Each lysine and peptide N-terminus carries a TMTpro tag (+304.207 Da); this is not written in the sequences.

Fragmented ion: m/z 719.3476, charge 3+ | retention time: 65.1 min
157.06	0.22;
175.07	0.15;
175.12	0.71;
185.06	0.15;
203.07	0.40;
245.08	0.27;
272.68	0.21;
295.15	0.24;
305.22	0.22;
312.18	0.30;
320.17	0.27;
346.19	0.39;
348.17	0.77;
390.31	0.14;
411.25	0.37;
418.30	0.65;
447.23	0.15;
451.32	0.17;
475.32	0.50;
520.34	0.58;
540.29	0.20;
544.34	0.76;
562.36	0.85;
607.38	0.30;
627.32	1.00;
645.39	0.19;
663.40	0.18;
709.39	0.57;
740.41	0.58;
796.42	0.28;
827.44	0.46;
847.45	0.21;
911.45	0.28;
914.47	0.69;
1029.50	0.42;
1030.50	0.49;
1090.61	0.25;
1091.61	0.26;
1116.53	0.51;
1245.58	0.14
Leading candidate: IGSM[+15.9949]SDESDSSLSEVHR (very high)
PTMs: oxidation on M4 | Formula: C80[13C]7H143N23[15N]2O36S | Calculated monoisotopic mass: 2155.0024 Da | Precursor error: +8.6 ppm | Cleavages seen: 16 of 16 | Protein match: Isoform 2 of Kinesin-like protein KIF21A (Kif21a, Q9QXL2-2) | Measured neutral mass: 2155.021 Da
Peak identities: 157.06 -> internal SS-H2O, 175.07 -> internal SS, 175.12 -> y1, 185.06 -> internal SD-H2O, 203.07 -> internal SD, 245.08 -> internal DE, 295.15 -> y2-NH3, 305.22 -> whole tag, 312.18 -> y2, 390.31 -> a1, 411.25 -> y3, 418.30 -> b1, 475.32 -> b2, 540.29 -> y4, 544.34 -> b3-H2O, 562.36 -> b3, 627.32 -> y5, 645.39 -> b4-CH4SO, 709.39 -> b4, 740.41 -> y6, 796.42 -> b5, 827.44 -> y7, 847.45 -> b6-CH4SO, 911.45 -> b6, 914.47 -> y8, 1029.50 -> y9, 1030.50 -> y9 iso1, 1116.53 -> y10, 1245.58 -> y11

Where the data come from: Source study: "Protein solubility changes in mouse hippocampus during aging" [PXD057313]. The sample originates from Mus musculus. Proteins were subjected to digestion with trypsin. Instrument = Orbitrap Exploris 480; fragmentation = HCD.